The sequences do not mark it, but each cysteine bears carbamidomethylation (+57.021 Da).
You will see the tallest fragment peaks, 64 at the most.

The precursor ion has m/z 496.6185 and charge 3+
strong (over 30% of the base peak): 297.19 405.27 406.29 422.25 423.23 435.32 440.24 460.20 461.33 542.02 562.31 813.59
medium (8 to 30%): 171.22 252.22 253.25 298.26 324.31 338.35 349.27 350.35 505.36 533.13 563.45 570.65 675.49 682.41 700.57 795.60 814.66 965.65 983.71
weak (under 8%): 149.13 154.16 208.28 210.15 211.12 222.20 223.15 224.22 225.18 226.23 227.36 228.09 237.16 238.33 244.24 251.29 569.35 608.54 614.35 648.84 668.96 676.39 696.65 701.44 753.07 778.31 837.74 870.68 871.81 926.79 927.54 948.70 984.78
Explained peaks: y3 +SSR at 349.27, y4 +G at 406.29, y5 +V at 505.36, y5^2 at 253.25, y6 +G at 562.31, y7 +L at 675.49, y7^2 at 338.35, b7 at 700.57, b8 +I at 813.59, b10 +LG at 983.71, b11^2 +V at 542.02, b12^2 +G at 570.65, y2-H2O at 244.24, b6-H2O at 569.35, b7-H2O at 682.41, b8-H2O at 795.60, b10-H2O at 965.65, b11-H2O^2 at 533.13, y6 isotope at 563.45, y7 isotope at 676.39, b7 isotope at 701.44, b8 isotope at 814.66, b10 isotope at 984.78
First choice: N[Deamidated]GTIISIILGVGSSR (80%)

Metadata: The sample material stems from Homo sapiens. BioID proximity biotinylation was used to map the in-cell neighbours of the invadopodia protein Tks5 in MDA-MB-231 breast cancer cells seeded on gelatin. Biotinylated proteins captured from cells expressing full-length Tks5-BirA*, PX-domain-deleted Tks5-BirA* (short form, not localized to invadopodia) or BirA* alone were compared by label-free quantification, with biological duplicates each injected three times. The sample: strain: MDA-MB-231; material: cells; extract: avidin pulldown of biotinylated proteins. The protease here was trypsin. Analysis was carried out on LTQ Orbitrap Velos. The fragment scans are low resolution (about ±0.5 m/z).